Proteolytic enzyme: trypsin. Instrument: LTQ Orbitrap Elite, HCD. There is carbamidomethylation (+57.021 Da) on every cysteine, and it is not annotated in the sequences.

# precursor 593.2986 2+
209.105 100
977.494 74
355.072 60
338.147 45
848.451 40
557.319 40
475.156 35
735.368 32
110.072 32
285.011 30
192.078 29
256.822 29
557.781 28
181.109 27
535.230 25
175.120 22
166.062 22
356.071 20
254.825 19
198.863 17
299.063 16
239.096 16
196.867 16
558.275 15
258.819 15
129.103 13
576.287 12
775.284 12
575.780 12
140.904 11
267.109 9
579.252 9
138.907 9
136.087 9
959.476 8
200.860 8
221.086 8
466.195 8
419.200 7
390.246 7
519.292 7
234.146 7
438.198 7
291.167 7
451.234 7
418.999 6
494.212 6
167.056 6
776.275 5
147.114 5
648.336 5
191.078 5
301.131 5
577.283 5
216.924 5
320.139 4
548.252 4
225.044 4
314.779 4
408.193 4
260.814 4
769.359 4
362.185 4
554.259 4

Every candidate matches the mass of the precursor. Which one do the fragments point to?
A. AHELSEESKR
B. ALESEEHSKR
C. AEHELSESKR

Answer: A

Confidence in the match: 99%
Labelled peaks:
209.105  b_2
977.494  y_8
338.147  b_3
848.451  y_7
735.368  y_6
110.072  imm(H)
557.781  y_9(2+)
181.109  a_2
175.120  y_1
267.109  internal HE
959.476  y_8-H2O
390.246  y_3
519.292  y_4
451.234  b_4
648.336  y_5
320.139  b_3-H2O